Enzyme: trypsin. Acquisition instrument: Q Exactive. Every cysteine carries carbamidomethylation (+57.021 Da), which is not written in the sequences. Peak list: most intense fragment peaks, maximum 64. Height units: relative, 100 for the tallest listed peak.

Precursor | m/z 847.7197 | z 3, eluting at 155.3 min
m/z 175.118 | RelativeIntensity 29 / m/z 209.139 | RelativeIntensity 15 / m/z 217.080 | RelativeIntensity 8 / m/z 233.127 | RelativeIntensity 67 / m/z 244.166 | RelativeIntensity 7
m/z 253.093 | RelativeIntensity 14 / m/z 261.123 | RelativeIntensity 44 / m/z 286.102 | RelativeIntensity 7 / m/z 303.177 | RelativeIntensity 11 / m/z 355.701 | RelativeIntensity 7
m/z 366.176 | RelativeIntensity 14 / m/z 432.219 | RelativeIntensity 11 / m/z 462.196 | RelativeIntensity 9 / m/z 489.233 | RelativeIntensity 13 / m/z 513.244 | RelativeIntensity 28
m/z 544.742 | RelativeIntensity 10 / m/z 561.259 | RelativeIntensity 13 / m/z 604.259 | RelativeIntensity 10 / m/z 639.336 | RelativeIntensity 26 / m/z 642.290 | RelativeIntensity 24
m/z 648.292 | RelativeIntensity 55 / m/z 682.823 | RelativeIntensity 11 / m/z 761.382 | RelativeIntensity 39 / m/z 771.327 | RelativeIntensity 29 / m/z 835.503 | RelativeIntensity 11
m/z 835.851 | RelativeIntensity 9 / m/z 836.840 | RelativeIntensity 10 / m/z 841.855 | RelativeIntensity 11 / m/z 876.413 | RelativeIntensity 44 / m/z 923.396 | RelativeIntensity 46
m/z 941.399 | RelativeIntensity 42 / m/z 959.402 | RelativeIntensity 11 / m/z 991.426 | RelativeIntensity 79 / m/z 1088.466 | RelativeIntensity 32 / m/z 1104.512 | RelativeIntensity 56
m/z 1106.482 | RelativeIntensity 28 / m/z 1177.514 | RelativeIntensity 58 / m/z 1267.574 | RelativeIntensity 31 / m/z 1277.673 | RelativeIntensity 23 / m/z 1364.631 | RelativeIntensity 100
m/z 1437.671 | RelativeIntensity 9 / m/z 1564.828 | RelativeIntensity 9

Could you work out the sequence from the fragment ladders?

The precursor has m/z 847.7197 and charge 3+, which gives a neutral mass of 2540.137 Da.

y series, C-terminal end first, starting from the mass of water plus a proton (19.018):
y1 175.118: +156.100 = R
y2 303.177: +128.059 = Q
y3 432.219: +129.042 = E
y4 561.259: +129.040 = E
y5 648.292: +87.033 = S
y6 761.382: +113.090 = L/I
y7 876.413: +115.031 = D
y8 991.426: +115.013 = D
y9 1104.512: +113.086 = L/I
y10 1267.574: +163.062 = Y
y11 1364.631: +97.057 = P
From the final y ion to the whole peptide (MH+): 1176.51 = a stretch of undetermined residues

With a proton (1.007) as the starting point, the b ladder from the N-terminus reads:
b2 253.093: +252.086 = a mass that would fit D + H
b3 366.176: +113.083 = L/I
b4 513.244: +147.068 = F
b5 642.290: +129.046 = E
b6 771.327: +129.037 = E
b8 959.402: +188.075 = a mass that would fit G + M, or S + T
b9 1106.482: +147.080 = F
b10 1177.514: +71.032 = A

Partial sequence: <gap 252.086>LFEE<gap 188.075>FAPYLDDLSEEQR. L is written for L/I.

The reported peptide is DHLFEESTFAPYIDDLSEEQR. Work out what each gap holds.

DH accounts for the 252.086 gap (calc. 252.086).
ST accounts for the 188.075 gap (calc. 188.080).
Its calculated mass is 2540.134 Da, and the precursor gives 2540.137.

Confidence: 99%
Fragment annotation: y11 at 1364.631 | y8 at 991.426 | int PY-28 at 233.127 | b10 at 1177.514 | y9 at 1104.512 | y5 at 648.292 | y7 at 876.413 | int PY at 261.123 | b8-18 at 941.399 | y6 at 761.382 | b9-18 at 1088.466 | y10 at 1267.574 | b6 at 771.327 | y1 at 175.118 | b4 at 513.244 | b9 at 1106.482 | b5 at 642.290 | b3 at 366.176 | b2 at 253.093 | y4 at 561.259 | int PYID at 489.233 | y3 at 432.219 | y11^2 at 682.823 | y2 at 303.177 | b8 at 959.402 | int PYIDD at 604.259 | b9-18^2 at 544.742 | int ES at 217.080